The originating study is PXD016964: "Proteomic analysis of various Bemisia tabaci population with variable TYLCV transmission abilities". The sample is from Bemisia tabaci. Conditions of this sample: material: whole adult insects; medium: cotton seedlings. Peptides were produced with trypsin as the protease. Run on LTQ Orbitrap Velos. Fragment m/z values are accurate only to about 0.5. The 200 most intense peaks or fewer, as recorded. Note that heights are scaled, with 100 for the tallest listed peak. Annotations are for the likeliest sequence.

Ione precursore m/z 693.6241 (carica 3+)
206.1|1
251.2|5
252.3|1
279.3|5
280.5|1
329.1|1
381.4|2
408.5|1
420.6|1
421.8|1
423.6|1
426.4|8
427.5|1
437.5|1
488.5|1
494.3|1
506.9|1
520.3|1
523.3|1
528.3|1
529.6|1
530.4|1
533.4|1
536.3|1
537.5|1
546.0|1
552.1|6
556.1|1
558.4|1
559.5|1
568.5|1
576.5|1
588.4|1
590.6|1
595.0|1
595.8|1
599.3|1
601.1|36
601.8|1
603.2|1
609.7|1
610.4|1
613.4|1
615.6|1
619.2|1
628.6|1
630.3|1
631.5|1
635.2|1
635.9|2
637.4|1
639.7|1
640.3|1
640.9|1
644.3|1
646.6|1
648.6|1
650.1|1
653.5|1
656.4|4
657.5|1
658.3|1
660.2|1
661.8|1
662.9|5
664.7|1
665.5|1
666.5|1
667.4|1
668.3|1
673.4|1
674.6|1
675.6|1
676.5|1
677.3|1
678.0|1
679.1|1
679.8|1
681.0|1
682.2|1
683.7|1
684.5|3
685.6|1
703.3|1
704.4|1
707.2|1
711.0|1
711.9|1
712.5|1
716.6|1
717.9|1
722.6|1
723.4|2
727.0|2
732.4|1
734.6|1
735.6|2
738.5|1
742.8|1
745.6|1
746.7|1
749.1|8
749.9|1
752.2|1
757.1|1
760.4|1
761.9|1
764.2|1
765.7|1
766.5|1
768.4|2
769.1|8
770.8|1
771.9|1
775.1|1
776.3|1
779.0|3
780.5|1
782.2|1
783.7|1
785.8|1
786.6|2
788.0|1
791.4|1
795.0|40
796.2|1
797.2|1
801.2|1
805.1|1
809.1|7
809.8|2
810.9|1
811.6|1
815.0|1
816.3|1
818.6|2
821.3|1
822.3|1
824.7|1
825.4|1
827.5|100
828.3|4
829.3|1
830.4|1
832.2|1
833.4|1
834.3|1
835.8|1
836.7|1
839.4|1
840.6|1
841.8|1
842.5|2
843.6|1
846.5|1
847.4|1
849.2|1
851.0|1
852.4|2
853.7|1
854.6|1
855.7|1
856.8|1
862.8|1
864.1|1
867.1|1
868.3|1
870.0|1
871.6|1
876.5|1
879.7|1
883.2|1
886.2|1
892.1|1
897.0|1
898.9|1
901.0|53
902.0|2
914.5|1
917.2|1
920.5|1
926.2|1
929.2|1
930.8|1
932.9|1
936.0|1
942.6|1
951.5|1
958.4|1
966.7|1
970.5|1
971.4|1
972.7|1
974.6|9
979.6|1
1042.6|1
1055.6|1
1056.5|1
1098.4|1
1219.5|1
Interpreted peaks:
- y13(2+), 779.0
- y14(2+), 827.5
- y14(3+), 552.1
- y15(2+), 901.0
- y15(3+), 601.1
- y16(2+), 974.6
- b2, 279.3
- b3, 426.4
- y5-NH3, 656.4
- a2, 251.2
- b3+i, 427.5
- y5-NH3+i, 657.5
Match: MFFPSGNAEEFC[Methylthio]DHVFR, fairly high, 90%
Calculated monoisotopic mass: 2077.8485 Da
Error: +1.0 ppm
Share of listed intensity explained: 55%
Protein match: EF-hand domain-containing protein (BEMITA_LOCUS9533, A0A9P0AFS6)
Residues: 70-86
Taxon: Bemisia tabaci
Neutral mass: 2077.850 Da
Residues whose order the peaks leave open: S5-R17